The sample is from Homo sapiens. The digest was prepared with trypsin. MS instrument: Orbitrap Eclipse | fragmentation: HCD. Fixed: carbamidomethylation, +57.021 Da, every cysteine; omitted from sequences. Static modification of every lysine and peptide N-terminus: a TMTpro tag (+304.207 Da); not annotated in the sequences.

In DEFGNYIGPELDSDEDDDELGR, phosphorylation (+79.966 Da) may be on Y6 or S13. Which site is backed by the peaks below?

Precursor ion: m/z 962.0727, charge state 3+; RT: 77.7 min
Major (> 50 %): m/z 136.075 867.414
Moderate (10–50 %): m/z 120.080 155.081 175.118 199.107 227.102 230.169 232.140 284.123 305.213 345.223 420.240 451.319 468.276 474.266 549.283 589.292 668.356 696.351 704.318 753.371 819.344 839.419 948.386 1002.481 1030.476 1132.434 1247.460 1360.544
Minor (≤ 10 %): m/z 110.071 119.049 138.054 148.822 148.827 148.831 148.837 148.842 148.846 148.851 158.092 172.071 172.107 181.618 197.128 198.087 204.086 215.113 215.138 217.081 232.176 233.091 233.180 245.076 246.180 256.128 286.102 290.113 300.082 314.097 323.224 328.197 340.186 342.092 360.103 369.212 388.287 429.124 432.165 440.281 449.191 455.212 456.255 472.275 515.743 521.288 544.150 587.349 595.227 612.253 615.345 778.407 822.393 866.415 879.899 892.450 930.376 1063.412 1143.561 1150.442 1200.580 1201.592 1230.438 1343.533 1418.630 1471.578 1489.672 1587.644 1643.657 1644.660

ion(s): b6 at 1030.476, b7 at 1143.561 and b8 at 1200.580 | fits: S13 | does not fit: Y6. The modification is on S13: DEFGNYIGPELDS(ph)DEDDDELGR.

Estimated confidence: almost certain, 99%
Assignments: 175.118 y1, 232.140 y2, 345.223 y3, 474.266 y4, 589.292 y5, 704.318 y6, 819.344 y7, 948.386 y8, 1063.412 y9, 420.240 b1, 549.283 b2, 696.351 b3, 753.371 b4, 867.414 b5, 1030.476 b6, 1143.561 b7, 1200.580 b8, 158.092 y1-NH3, 215.113 y2-NH3, 328.197 y3-NH3, 456.255 y4-H2O, 930.376 y8-H2O, 1132.434 y10-H3PO4, 1247.460 y11-H3PO4, 1360.544 y12-H3PO4, 1643.657 y15-H3PO4, 521.288 a2, 668.356 a3, 839.419 a5, 1002.481 a6, 155.081 internal GP, 172.071 internal GN, 199.107 internal PE-CO, 217.081 internal DE-CO, 227.102 internal PE, 245.076 internal DE, 284.123 internal GPE, 340.186 internal PEL, 342.092 internal DED-H2O, 360.103 internal DED, 455.212 internal PELD, 120.080 immonium F, 136.075 immonium Y, 305.213 tag ion, 1201.592 b8 iso1, 1644.660 y15-H3PO4 iso1